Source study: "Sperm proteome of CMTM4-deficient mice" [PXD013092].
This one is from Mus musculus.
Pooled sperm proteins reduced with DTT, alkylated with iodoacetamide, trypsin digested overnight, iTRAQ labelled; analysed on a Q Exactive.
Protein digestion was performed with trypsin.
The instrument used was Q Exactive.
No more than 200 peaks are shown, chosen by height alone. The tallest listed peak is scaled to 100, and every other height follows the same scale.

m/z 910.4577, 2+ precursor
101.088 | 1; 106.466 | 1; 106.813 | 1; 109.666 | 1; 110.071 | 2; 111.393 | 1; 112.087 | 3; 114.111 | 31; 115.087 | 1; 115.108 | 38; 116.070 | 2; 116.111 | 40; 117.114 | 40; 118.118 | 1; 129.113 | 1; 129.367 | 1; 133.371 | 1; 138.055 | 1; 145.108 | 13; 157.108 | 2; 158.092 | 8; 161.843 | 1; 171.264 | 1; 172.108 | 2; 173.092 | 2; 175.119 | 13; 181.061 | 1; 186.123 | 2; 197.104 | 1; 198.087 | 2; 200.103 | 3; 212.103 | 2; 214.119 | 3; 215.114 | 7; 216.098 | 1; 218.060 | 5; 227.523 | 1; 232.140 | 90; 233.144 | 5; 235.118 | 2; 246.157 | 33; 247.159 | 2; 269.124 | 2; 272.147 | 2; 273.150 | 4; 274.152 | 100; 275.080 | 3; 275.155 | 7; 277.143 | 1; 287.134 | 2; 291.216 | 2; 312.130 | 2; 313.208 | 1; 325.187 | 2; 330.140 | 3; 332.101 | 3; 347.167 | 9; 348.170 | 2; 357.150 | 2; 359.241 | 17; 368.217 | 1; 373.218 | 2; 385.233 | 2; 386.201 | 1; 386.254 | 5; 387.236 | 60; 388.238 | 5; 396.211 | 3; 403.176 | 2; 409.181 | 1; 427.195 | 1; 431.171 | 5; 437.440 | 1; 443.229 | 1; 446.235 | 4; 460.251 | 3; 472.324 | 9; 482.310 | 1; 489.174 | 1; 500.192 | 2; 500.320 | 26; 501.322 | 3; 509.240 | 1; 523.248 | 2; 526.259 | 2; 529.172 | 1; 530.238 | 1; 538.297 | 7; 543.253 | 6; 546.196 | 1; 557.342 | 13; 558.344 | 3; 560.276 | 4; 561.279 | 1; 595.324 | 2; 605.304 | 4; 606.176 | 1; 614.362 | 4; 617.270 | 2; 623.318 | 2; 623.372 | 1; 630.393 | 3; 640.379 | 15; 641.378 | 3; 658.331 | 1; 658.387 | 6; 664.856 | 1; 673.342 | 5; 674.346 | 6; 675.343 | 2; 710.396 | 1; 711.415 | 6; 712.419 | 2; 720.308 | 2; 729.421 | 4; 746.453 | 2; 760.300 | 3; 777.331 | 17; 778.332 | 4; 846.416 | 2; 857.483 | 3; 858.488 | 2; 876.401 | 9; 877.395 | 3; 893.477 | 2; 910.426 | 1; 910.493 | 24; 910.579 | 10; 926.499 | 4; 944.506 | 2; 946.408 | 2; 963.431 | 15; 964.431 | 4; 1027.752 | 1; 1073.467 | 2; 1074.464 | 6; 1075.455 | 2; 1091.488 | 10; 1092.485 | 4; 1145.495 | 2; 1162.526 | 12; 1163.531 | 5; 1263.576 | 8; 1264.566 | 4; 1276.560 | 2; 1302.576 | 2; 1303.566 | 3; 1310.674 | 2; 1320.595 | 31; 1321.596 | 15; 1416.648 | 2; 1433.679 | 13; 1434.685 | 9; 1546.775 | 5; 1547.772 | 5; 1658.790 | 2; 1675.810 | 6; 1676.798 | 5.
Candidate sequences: {"(+144.10)-EILGTAQSVGC(+57.02)NVDGR": "confident, 99%"}
Modifications: an iTRAQ 4-plex tag on the N-terminus and carbamidomethylation on C11; Elemental formula: C71[13C]3H126N23[15N]O27S; Calculated mass: 1818.9016 Da; Precursor error: -0.4 ppm; Explained intensity: 83%; Species: Mus musculus; Observed mass: 1818.901 Da
Ion assignments: 274.152 b1+ | 232.140 y2+ | 387.236 b2+ | 116.111 reporter | 117.114 reporter | 115.108 reporter | 246.157 a1+ | 1320.595 y13+ | 114.111 reporter | 500.320 b3+ | 777.331 y7+ | 359.241 a2+ | 963.431 y9+ | 1321.596 y13+ M+1 | 640.379 b5-H2O+ | 145.108 intact tag | 1433.679 y14+ | 175.119 y1+ | 557.342 b4+ | 1162.526 y11+ | 1091.488 y10+ | 876.401 y8+ | 347.167 y3+ | 472.324 a3+ | 1434.685 y14+ M+1 | 158.092 y1-NH3+ | 1263.576 y12+ | 215.114 y2-NH3+ | 275.155 b1+ M+1 | 711.415 b6-H2O+ | 1074.464 y10-NH3+ | 658.387 b5+ | 543.253 y5-NH3+ | 431.171 internal VGC(+57.02)N | 1163.531 y11+ M+1 | 1546.775 y15+ | 218.060 internal GC(+57.02) | 388.238 b2+ M+1 | 1547.772 y15+ M+1 | 233.144 y2+ M+1 | 446.235 y4+ | 729.421 b6+ | 964.431 y9+ M+1 | 560.276 y5+ | 778.332 y7+ M+1 | 926.499 b8-H2O+ | 1092.485 y10+ M+1 | 501.322 b3+ M+1 | 558.344 b4+ M+1 | 332.101 internal GC(+57.02)N | 760.300 y7-NH3+ | 1303.566 y13-NH3+ | 630.393 a5+ | 330.140 y3-NH3+ | 641.378 b5-H2O+ M+1 | 200.103 internal AQ | 112.087 immonium R-NH3 | 275.080 internal C(+57.02)N | 857.483 b7+ | 214.119 internal NV | 1302.576 y13-H2O+ | 173.092 internal TA | 946.408 y9-NH3+ | 712.419 b6-H2O+ M+1 | 172.108 internal AQ-CO | 1145.495 y11-NH3+ | 269.124 internal AQS-H2O | 247.159 a1+ M+1 | 157.108 y1-H2O+ | 720.308 y6+ | 858.488 b7+ M+1 | 287.134 internal AQS | 348.170 y3+ M+1 | 186.123 internal NV-CO | 1416.648 y14-NH3+ | 198.087 internal QS-H2O | 489.174 internal C(+57.02)NVD | 482.310 b3-H2O+ | 216.098 internal QS | 561.279 y5+ M+1 | 129.113 immonium R | 386.201 internal AQSV | 118.118 reporter M+1